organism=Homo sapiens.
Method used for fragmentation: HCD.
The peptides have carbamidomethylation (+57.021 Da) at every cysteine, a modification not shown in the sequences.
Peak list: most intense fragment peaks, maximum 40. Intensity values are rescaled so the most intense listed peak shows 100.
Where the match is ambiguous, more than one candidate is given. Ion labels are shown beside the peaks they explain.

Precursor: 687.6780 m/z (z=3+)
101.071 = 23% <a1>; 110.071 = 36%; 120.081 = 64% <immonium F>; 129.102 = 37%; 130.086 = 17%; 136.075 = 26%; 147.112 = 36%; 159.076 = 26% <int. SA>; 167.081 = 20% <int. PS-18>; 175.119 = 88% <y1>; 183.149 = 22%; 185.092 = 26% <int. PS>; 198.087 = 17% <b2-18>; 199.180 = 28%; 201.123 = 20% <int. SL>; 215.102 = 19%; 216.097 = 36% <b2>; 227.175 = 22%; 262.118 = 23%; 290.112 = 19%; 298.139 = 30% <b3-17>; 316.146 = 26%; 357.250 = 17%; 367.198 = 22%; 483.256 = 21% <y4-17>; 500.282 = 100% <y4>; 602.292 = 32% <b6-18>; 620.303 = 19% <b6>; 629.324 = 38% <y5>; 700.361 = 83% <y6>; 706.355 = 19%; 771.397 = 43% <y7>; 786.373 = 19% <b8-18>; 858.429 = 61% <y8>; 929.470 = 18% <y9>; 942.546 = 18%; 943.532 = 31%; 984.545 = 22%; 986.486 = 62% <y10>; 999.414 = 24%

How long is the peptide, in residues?
21 amino acid residues.

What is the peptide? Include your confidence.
{"QSVFSAPSLSAGASAAEPLDR": "high"}

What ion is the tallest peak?
The peak at m/z 500.282 is y4: the last 4 residues (PLDR), charge 1+.